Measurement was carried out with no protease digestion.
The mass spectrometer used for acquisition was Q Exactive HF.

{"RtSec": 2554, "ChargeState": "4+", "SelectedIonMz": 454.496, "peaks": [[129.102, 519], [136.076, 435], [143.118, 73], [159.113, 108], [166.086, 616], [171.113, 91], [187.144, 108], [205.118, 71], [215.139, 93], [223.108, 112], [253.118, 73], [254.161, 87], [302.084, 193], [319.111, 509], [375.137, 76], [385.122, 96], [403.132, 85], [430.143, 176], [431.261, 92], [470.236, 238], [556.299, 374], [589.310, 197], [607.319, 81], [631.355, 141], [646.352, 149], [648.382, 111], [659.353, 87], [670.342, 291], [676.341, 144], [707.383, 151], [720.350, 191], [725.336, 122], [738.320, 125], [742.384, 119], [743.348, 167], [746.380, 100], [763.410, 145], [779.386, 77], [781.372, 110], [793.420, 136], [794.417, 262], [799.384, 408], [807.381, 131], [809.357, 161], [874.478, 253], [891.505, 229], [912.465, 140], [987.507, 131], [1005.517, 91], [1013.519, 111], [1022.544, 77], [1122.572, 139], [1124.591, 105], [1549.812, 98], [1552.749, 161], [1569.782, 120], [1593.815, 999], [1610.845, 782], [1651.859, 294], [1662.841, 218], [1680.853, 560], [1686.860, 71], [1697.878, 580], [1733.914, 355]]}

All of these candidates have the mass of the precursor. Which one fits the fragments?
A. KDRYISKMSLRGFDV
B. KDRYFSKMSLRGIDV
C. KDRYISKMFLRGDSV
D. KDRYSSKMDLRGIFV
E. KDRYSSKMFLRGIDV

Option C, KDRYISKMFLRGDSV.

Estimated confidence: 99%
Identified fragments:
136.076 immonium Y
205.118 y2
646.352 y6
659.353 b5-NH3
746.380 b6-NH3
763.410 b6
793.420 y7
874.478 b7-NH3
891.505 b7
1005.517 b8-NH3
1022.544 b8
1593.815 b13-NH3
1610.845 b13
1680.853 b14-NH3
1686.860 y14
1697.878 b14